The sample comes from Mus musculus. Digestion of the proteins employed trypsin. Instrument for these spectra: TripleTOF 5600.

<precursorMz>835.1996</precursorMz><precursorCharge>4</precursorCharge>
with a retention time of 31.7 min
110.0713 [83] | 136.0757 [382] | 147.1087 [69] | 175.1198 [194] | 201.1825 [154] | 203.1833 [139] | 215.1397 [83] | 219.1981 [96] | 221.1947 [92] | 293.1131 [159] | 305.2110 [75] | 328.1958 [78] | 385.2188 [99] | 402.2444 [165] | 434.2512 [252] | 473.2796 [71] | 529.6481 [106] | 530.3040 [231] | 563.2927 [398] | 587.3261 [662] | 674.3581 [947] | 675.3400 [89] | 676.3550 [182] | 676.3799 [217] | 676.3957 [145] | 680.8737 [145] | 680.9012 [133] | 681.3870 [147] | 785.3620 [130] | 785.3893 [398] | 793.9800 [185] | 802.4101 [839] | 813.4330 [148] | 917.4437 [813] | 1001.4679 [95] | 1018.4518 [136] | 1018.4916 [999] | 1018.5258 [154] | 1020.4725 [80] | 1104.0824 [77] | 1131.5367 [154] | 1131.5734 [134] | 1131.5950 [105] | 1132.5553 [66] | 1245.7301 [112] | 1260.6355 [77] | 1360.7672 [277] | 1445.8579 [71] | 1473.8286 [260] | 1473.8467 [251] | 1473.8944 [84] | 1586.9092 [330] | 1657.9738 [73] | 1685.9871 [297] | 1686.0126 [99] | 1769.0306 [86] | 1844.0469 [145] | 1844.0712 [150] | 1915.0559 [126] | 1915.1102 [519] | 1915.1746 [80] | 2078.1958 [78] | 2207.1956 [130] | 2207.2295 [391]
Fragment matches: [(175.1198, "y1 +R"), (402.2444, "y4 +GGL"), (473.2796, "y5 +A"), (530.3040, "y6 +G"), (587.3261, "y7 +G"), (674.3581, "y8 +S"), (802.4101, "y9 +Q"), (917.4437, "y10 +D"), (1018.4916, "y11 +T"), (1131.5734, "y12 +I"), (1260.6355, "y13 +E"), (434.2512, "b1 +(+304.21)-E"), (563.2927, "b2 +E"), (676.3799, "b3 +I"), (813.4330, "b4 +H"), (1245.7301, "b5 +K(+304.21)"), (1360.7672, "b6 +D"), (680.9012, "b6^2"), (1473.8467, "b7 +L"), (1586.9092, "b8 +L"), (793.9800, "b8^2"), (529.6481, "b8^3"), (1686.0126, "b9 +V"), (1844.0712, "b11 +TG"), (1915.1102, "b12 +A"), (2078.1958, "b13 +Y"), (2207.2295, "b14 +E"), (328.1958, "y3-NH3"), (385.2188, "y4-NH3"), (785.3893, "y9-NH3"), (1001.4679, "y11-NH3"), (1769.0306, "b10-H2O"), (1445.8579, "a7"), (215.1397, "IT internal"), (293.1131, "YE internal"), (110.0713, "Imm-H"), (136.0757, "Imm-Y"), (305.2110, "intact tag")]
Assignment: (+304.21)-EEIHK(+304.21)DLLVTGAYEITDQSGGAGGLR
Assignment confidence: 99%
Monoisotopic mass: 3336.7775 Da
Precursor mass error: -2.5 ppm
Share of listed intensity explained: 76%
Backbone bonds with an ion: 22 of 25
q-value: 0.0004
Neutral mass: 3336.769 Da